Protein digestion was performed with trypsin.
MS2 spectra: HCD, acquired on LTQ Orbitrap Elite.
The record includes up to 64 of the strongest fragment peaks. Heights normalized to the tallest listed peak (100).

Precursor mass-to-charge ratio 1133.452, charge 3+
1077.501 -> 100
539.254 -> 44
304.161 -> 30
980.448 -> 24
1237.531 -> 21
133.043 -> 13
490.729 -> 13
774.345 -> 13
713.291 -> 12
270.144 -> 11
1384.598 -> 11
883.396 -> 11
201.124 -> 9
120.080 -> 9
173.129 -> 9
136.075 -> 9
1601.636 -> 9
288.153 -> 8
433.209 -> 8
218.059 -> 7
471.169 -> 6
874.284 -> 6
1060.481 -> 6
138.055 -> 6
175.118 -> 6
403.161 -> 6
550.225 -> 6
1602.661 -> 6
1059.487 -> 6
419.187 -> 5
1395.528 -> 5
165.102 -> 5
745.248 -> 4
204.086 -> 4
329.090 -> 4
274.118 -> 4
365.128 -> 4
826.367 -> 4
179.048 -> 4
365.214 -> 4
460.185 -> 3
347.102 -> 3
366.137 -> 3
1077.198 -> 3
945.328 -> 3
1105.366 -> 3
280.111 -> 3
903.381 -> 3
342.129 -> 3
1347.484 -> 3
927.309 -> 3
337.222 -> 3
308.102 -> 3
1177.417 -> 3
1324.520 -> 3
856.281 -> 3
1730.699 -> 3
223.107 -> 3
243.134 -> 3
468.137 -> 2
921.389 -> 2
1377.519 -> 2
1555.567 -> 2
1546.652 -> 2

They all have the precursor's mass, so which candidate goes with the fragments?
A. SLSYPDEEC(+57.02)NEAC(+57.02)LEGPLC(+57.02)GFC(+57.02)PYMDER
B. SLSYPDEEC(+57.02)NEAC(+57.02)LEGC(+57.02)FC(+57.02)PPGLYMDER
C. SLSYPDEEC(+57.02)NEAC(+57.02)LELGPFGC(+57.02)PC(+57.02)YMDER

B: SLSYPDEEC(+57.02)NEAC(+57.02)LEGC(+57.02)FC(+57.02)PPGLYMDER. The number of matched b and y ions is 13 for A, 20 for B and 13 for C.

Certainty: confident, 99%
Ions assigned: 120.080 (immonium F), 133.043 (immonium C(cam)), 136.075 (immonium Y), 173.129 (a(2)), 175.118 (y(1)), 201.124 (b(2)), 218.059 (GC(+57.02) internal), 243.134 (LE internal), 270.144 (b(3)-H2O), 288.153 (b(3)), 304.161 (y(2)), 329.090 (EGC(+57.02)-H2O internal), 342.129 (PDE internal), 347.102 (EGC(+57.02) internal), 365.128 (GC(+57.02)F internal), 403.161 (C(+57.02)LE internal), 419.187 (y(3)), 433.209 (b(4)-H2O), 460.185 (C(+57.02)LEG internal), 468.137 (C(+57.02)FC(+57.02) internal), 471.169 (PDEE internal), 490.729 (y(8)²⁺), 539.254 (y(9)²⁺), 550.225 (y(4)), 713.291 (y(5)), 745.248 (PDEEC(+57.02)N internal), 826.367 (y(6)), 883.396 (y(7)), 903.381 (b(8)-H2O), 921.389 (b(8)), 980.448 (y(8)), 1059.487 (y(9)-H2O), 1060.481 (y(9)-NH3), 1077.501 (y(9)), 1237.531 (y(10)), 1377.519 (b(12)-H2O), 1384.598 (y(11)), 1395.528 (b(12)), 1555.567 (b(13)), 1601.636 (y(13)), 1730.699 (y(14))